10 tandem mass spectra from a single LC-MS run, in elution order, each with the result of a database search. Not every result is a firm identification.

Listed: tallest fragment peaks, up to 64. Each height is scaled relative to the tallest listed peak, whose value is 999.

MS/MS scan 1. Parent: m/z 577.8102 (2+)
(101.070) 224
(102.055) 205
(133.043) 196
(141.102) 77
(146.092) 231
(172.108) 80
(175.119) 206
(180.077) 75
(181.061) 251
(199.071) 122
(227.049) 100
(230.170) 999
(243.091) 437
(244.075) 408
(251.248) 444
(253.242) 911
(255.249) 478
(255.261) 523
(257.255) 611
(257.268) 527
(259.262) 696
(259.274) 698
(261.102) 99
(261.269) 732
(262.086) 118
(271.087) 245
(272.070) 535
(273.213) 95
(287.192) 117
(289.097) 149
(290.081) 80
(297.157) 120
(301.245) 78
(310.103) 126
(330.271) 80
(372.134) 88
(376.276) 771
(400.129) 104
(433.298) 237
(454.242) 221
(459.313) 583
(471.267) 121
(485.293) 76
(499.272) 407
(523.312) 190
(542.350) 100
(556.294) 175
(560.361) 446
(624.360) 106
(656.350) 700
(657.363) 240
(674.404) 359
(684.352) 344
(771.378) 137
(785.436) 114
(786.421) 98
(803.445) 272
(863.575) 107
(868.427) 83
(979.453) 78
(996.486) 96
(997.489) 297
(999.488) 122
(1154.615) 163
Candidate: (tmt)-GPN(deam)GQPAQR (prob. 0.85)
Calculated mass: 1153.6043 Da; Mass error: +1.4 ppm; Protein: Copine-3 (MGAL_10B054994, A0A8B6HA48); Organism: Mytilus galloprovincialis
Fragment annotation: 101.07: imm. Q, 175.12: y1, 230.17: cleaved tag, 287.19: b1, 454.24: y4-NH3, 471.27: y4, 499.27: b3, 556.29: b4, 656.35: y6, 684.35: b5, 771.38: y7, 868.43: y8, 1154.62: parent

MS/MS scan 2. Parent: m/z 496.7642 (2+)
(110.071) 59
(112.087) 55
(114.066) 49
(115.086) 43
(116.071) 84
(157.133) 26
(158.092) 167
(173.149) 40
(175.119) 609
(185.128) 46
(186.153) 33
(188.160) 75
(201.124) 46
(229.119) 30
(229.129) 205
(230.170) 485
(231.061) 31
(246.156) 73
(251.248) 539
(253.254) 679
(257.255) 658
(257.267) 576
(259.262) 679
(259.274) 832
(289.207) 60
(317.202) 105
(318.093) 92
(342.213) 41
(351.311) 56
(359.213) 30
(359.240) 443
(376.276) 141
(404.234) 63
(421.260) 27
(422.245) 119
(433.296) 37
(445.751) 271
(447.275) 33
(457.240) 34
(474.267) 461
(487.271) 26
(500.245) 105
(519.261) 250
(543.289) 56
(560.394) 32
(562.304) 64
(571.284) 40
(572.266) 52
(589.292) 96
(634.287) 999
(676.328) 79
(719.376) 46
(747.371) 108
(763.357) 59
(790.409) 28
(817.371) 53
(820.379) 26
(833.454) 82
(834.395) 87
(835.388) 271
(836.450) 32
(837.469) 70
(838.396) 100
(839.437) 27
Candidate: (tmt)-SSN(deam)DIAR (prob. 0.99)
Calculated mass: 991.5137 Da; Mass error: +0.1 ppm
Fragment annotation: 112.09: imm. R-NH3, 158.09: y1-NH3, 175.12: y1, 229.13: y2-NH3, 230.17: cleaved tag, 246.16: y2, 289.21: a1, 317.20: b1, 318.09: internal SN(deam)D, 342.21: y3-NH3, 359.24: y3, 404.23: b2, 457.24: y4-NH3, 474.27: y4, 519.26: b3, 571.28: y5-H2O, 572.27: y5-NH3, 589.29: y5, 634.29: b4, 676.33: y6, 719.38: a5, 747.37: b5

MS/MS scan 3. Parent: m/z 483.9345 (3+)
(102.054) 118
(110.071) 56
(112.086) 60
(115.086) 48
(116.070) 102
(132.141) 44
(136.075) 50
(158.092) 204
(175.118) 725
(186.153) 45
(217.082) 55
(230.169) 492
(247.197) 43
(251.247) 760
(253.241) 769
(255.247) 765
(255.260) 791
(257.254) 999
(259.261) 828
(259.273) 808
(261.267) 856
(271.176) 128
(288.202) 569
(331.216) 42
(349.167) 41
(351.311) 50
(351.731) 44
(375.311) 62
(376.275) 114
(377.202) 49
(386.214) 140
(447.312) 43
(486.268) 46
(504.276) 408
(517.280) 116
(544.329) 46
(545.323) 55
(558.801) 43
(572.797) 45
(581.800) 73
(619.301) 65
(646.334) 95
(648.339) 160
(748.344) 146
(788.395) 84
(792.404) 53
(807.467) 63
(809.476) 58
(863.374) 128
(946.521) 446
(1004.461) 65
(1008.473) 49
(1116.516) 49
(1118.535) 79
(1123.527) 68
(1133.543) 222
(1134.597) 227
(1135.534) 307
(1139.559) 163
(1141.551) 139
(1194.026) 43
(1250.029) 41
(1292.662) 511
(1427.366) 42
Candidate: (tmt)-K(tmt)DEDSELR (prob. 0.99)
Calculated mass: 1448.7877 Da; Mass error: -4.1 ppm; Peptide ends: one end was not made by the enzyme
Fragment annotation: 102.05: imm. E, 112.09: imm. R-NH3, 158.09: y1-NH3, 175.12: y1, 230.17: cleaved tag, 271.18: y2-NH3, 288.20: y2, 351.73: b2++, 486.27: y4-H2O, 504.28: y4, 517.28: b5++, 572.80: b6-H2O++, 581.80: b6++, 619.30: y5, 748.34: y6, 863.37: y7, 946.52: b4

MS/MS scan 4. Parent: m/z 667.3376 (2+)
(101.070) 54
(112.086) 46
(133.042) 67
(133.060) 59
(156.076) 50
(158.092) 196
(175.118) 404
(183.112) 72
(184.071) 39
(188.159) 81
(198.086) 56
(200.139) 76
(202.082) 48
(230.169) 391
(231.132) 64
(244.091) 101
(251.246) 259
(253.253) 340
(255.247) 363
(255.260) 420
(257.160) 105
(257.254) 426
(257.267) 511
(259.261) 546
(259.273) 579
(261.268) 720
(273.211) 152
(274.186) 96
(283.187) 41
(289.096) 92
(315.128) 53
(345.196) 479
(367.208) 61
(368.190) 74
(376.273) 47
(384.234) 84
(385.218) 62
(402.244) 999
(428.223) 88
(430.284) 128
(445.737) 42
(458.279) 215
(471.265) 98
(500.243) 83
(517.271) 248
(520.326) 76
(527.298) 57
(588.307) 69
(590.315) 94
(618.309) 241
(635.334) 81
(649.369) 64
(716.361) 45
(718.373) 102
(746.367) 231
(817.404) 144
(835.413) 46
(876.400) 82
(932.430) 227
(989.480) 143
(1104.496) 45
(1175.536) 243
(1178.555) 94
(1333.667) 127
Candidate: (tmt)-DIC(cam)QAN(deam)QVR (prob. 0.99)
Calculated mass: 1332.6659 Da; Mass error: -3.9 ppm; Protein: Thioredoxin domain-containing protein 5 (MGAL_10B041593, A0A8B6BT38); Organism: Mytilus galloprovincialis
Fragment annotation: 101.07: imm. Q, 112.09: imm. R-NH3, 133.04: imm. C(cam), 158.09: y1-NH3, 175.12: y1, 230.17: cleaved tag, 257.16: y2-NH3, 274.19: y2, 315.13: internal QAN(deam), 345.20: b1, 384.23: y3-H2O, 385.22: y3-NH3, 402.24: y3, 430.28: a2, 458.28: b2, 500.24: y4-NH3, 517.27: y4, 588.31: y5, 590.32: a3, 618.31: b3, 716.36: y6, 718.37: a4, 746.37: b4, 817.40: b5, 876.40: y7, 932.43: b6, 989.48: y8, 1333.67: parent

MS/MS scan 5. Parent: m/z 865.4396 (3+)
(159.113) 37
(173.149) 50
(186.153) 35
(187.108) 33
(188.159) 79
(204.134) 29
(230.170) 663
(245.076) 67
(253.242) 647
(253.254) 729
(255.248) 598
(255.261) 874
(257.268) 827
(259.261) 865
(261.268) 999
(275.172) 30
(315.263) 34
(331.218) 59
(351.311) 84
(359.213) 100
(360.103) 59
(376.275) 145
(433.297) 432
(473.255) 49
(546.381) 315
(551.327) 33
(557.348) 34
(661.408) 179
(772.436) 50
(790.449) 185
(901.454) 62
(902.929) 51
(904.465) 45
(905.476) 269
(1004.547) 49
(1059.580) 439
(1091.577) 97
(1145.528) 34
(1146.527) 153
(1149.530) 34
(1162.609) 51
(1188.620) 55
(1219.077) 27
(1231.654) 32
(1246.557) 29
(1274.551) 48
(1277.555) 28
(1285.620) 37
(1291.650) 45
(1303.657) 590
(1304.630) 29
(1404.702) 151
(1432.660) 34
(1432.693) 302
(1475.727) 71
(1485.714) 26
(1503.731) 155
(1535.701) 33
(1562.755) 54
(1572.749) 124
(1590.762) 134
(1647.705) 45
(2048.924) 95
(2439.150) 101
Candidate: (tmt)-ENK(tmt)NDEDEASVDEDIGK(tmt) (prob. 0.99)
Calculated mass: 2593.2964 Da; Mass error: +0.2 ppm; Protein: Heat shock protein 90kDa beta (MGAL_10B072105, A0A8B6BR27); Organism: Mytilus galloprovincialis; Peptide ends: one end was not made by the enzyme
Fragment annotation: 230.17: cleaved tag, 331.22: a1, 359.21: b1, 360.10: internal DED, 376.28: y1, 433.30: y2, 473.26: b2, 546.38: y3, 661.41: y4, 772.44: y5-H2O, 790.45: y5, 902.93: b12++, 905.48: y6, 1004.55: y7, 1059.58: b5, 1091.58: y8, 1162.61: y9, 1188.62: b6, 1291.65: y10, 1303.66: b7, 1404.70: a8, 1432.69: b8, 1475.73: a9, 1485.71: b9-H2O, 1503.73: b9, 1572.75: b10-H2O, 1590.76: b10, 2048.92: b14

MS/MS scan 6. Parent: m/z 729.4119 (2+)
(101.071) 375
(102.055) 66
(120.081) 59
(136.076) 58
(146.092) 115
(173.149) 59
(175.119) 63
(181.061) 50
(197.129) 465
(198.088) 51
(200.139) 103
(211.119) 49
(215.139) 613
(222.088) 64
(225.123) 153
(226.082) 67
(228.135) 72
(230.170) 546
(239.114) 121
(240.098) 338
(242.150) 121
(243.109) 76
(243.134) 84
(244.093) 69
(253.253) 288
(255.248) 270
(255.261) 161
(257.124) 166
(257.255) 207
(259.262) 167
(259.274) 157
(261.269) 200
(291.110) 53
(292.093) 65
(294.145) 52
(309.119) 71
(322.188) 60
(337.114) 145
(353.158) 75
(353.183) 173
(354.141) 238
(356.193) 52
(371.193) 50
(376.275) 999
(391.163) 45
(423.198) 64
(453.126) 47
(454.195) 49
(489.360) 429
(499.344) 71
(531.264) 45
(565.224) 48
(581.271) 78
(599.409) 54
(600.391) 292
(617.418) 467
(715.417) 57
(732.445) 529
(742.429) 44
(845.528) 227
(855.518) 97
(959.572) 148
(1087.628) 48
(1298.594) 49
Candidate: EIQQNLDQIK(tmt) (prob. 0.99)
Calculated mass: 1456.8088 Da; Mass error: +0.3 ppm; Protein: Vitellogenin (MGAL_10B083961, A0A8B6F3S5); Organism: Mytilus galloprovincialis
Fragment annotation: 101.07: imm. Q, 102.06: a1, 200.14: internal NL-CO, 215.14: a2, 225.12: b2-H2O, 228.14: internal NL, 230.17: cleaved tag, 242.15: internal IQ, 243.11: internal QN, 243.13: b2, 244.09: internal DQ, 257.12: internal QQ, 353.18: b3-H2O, 356.19: internal QNL, 371.19: b3, 376.28: y1, 489.36: y2, 599.41: y3-H2O, 600.39: y3-NH3, 617.42: y3, 715.42: y4-NH3, 732.45: y4, 845.53: y5, 959.57: y6, 1087.63: y7

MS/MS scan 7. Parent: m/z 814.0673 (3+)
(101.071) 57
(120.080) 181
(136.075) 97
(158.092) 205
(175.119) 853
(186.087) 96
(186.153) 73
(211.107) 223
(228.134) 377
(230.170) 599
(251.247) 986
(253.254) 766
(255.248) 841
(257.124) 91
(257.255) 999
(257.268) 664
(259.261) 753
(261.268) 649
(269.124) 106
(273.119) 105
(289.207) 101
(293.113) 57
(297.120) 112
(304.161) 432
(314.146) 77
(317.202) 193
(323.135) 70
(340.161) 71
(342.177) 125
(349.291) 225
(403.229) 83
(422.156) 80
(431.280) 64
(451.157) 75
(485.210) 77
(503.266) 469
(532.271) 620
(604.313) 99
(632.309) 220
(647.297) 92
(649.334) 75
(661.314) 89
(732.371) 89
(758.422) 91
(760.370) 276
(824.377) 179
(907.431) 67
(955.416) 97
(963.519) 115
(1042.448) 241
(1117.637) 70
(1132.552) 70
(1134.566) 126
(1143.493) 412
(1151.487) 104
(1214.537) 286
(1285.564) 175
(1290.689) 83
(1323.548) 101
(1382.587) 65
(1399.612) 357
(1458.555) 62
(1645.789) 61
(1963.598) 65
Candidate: (tmt)-SADEQFEN(deam)GDK(tmt)LDVEER (prob. 0.80)
Fragment annotation: 101.07: imm. Q, 120.08: imm. F, 158.09: y1-NH3, 175.12: y1, 230.17: cleaved tag, 289.21: a1, 304.16: y2, 317.20: b1, 503.27: b3, 532.27: y4, 604.31: a4, 632.31: b4, 647.30: y5, 732.37: a5, 760.37: b5, 907.43: b6, 1117.64: y7, 1323.55: b10

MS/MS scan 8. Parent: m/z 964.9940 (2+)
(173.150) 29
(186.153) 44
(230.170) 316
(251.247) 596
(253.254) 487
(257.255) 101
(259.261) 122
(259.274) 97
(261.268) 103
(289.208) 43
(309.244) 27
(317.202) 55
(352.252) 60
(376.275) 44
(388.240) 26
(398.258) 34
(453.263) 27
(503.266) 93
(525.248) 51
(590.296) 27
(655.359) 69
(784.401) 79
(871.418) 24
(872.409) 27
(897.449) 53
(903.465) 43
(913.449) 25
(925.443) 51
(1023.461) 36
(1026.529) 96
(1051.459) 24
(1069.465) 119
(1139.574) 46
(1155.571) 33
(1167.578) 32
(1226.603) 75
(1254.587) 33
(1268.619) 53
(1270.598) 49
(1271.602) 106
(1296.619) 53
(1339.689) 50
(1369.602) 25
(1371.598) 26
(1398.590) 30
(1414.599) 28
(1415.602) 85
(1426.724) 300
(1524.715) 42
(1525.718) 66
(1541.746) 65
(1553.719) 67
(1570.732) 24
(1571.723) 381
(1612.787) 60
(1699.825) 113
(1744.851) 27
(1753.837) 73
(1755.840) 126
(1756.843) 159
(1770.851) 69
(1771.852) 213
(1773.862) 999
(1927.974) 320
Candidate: (tmt)-SADSLAEIEEQEK(tmt) and a sodium ion in place of a proton (+21.982 Da), position not fixed by the fragments (prob. 0.90)
Protein: ZP domain-containing protein (MGAL_10B089244, A0A8B6GJD2); Organism: Mytilus galloprovincialis
Fragment annotation: 230.17: cleaved tag, 289.21: a1, 317.20: b1, 376.28: y1, 388.24: b2, 503.27: b3, 590.30: b4, 784.40: y4, 903.47: b7, 913.45: y5, 1026.53: y6, 1155.57: y7, 1226.60: y8, 1268.62: a10, 1296.62: b10, 1339.69: y9, 1426.72: y10, 1524.72: y11-NH3, 1525.72: a12, 1541.75: y11, 1553.72: b12, 1612.79: y12

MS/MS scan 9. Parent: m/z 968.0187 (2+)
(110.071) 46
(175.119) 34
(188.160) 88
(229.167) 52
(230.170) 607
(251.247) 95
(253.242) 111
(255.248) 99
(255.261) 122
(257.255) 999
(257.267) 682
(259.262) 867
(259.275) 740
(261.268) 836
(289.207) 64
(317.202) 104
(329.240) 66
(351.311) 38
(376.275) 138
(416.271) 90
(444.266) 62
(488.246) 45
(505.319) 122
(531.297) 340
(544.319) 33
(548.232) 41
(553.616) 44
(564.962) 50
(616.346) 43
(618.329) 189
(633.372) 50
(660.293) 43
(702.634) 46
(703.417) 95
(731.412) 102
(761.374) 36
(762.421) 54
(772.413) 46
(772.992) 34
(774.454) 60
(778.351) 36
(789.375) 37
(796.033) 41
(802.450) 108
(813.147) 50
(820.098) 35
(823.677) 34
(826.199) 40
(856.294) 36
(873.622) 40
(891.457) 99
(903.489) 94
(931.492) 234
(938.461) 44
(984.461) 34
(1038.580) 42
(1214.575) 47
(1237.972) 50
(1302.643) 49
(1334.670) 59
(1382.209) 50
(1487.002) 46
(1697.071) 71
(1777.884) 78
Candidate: (tmt)-SVDSLAEIEEQEK(tmt) (prob. 0.75)
Fragment annotation: 230.17: cleaved tag, 289.21: a1, 317.20: b1, 376.28: y1, 416.27: b2, 505.32: y2, 531.30: b3, 616.35: y3-NH3, 618.33: b4, 633.37: y3, 703.42: a5, 731.41: b5, 762.42: y4, 774.45: a6, 802.45: b6, 891.46: y5, 931.49: b7

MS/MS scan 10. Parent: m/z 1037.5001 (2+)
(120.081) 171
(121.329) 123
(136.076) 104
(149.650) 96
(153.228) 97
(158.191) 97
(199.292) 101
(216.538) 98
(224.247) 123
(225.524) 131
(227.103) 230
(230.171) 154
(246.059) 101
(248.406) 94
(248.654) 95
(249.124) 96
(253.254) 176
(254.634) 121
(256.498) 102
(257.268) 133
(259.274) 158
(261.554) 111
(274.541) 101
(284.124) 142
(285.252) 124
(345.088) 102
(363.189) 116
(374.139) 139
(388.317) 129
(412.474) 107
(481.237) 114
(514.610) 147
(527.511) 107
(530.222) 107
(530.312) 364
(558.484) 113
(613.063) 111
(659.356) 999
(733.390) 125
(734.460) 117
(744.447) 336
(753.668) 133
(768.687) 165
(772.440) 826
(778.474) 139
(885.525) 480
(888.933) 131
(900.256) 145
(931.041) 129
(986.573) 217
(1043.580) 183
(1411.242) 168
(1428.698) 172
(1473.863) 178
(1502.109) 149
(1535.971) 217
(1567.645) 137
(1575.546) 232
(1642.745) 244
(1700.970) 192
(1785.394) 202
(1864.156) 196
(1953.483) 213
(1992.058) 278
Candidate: K(tmt)GDEIITGPEM(ox)YFEAE (prob. 0.60)
Fragment annotation: 120.08: imm. F, 136.08: imm. Y, 230.17: cleaved tag, 284.12: internal GPE, 374.14: internal PEM(ox), 530.31: b3, 659.36: b4, 744.45: a5, 772.44: b5, 885.53: b6, 986.57: b7

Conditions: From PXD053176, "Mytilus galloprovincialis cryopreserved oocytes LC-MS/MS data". organism=Mytilus galloprovincialis. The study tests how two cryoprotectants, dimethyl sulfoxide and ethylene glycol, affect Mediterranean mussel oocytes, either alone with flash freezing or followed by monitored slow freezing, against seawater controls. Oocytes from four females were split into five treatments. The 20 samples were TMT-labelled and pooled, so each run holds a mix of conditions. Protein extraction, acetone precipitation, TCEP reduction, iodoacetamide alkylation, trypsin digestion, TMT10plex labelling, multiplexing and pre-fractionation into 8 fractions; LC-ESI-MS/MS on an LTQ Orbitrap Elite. Recorded for this sample: material: oocytes; multiplexed conditions: seawater control, DMSO 1.5 M, ethylene glycol 1.5 M, each cryoprotectant with flash freezing or monitored slow freezing; fraction: 1. Peptides were produced with trypsin as the protease. The mass spectrometer was LTQ Orbitrap Elite.